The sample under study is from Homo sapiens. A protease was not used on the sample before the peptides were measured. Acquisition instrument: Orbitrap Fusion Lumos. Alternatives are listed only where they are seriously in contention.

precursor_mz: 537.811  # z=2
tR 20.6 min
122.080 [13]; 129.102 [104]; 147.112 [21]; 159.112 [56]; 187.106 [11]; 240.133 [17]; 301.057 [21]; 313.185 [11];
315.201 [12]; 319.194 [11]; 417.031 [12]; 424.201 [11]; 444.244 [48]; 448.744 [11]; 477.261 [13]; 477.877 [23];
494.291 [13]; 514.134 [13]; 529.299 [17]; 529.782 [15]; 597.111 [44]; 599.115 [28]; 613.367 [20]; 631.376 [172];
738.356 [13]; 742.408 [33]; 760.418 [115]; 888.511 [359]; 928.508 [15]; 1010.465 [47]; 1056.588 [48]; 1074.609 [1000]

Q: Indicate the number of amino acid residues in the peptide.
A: Residue count: 10.

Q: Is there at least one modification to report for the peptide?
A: None.

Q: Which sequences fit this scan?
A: SVKEPSKTAK (0.99)

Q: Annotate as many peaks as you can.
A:
y1-18	129.102
y1	147.112
a2	159.112
b2	187.106
int PSK	313.185
b3	315.201
y3	319.194
b4	444.244
y9^2+	494.291
precursor-17^2+	529.299
y6-18	613.367
y6	631.376
y7-18	742.408
y7	760.418
y8	888.511
b9	928.508
precursor	1074.609

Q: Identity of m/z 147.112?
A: The identity of the m/z 147.112 peak is y1: the last residue (K), charge 1+.

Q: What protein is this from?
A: Centrosomal protein of 78 kDa (CEP78, Q5JTW2), residues 327 to 336.

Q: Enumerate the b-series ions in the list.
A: b2, b3, b4 and b9.

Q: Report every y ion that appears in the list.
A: y1, y3, y6, y7, y8 and y9.